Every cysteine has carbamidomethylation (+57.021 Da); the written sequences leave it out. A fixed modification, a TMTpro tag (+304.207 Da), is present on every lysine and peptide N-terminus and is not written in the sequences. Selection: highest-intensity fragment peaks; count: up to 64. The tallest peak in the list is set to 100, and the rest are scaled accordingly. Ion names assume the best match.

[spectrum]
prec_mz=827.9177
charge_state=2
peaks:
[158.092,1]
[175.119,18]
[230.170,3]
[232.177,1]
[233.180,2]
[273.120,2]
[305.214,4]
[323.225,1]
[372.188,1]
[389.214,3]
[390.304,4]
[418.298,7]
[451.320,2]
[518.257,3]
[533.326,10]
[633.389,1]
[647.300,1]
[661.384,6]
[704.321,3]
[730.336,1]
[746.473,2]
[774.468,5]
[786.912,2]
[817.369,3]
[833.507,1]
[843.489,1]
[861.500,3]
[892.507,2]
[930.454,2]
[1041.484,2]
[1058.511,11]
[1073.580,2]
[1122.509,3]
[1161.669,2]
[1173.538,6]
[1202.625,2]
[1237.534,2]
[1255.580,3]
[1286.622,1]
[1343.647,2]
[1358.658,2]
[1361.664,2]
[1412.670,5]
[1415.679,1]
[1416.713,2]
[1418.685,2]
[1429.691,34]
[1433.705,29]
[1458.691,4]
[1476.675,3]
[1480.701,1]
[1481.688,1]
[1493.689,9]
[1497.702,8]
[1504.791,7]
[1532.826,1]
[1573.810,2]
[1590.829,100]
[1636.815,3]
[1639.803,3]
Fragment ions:
175.119 y1 +R
389.214 y3 +VD
518.257 y4 +E
647.300 y5 +E
1122.509 y9
1237.534 y10 +D
418.298 b1 +I
533.326 b2 +D
661.384 b3 +Q
774.468 b4 +I
861.500 b5 +S
158.092 y1-17
273.120 y2-17
372.188 y3-17
730.336 y6-64
817.369 y7-64
930.454 y8-64
1058.511 y9-64
1173.538 y10-64
843.489 b5-18
1073.580 b7-64
1202.625 b8-64
1416.713 b10-64
390.304 a1
633.389 a3
746.473 a4
833.507 a5
305.214 intact tag
Top hit: IDQISM[+15.9949]EEVDR (0.99)
Modifications: oxidation on M6 | Error: +0.2 ppm | Share of listed intensity explained: 31% | Backbone bonds with an ion: 9 of 10 | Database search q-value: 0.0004 | Source protein: Developmentally-regulated GTP-binding protein 2 (DRG2, A0A9F5IC02) | Location: 246-256 | Organism: Python bivittatus

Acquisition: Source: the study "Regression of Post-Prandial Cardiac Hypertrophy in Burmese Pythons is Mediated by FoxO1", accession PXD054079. This one is from Python bivittatus. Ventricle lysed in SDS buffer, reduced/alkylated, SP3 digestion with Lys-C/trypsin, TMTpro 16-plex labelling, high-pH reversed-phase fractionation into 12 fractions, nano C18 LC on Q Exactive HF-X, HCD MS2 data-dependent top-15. Conditions of this sample: material: heart ventricle tissue; mixed: pooled feeding timepoints (TMT multiplex). The enzyme used for digestion was trypsin. Spectrometer: Q Exactive HF-X. Charge deconvolution was applied to those fragments whose charge was readable.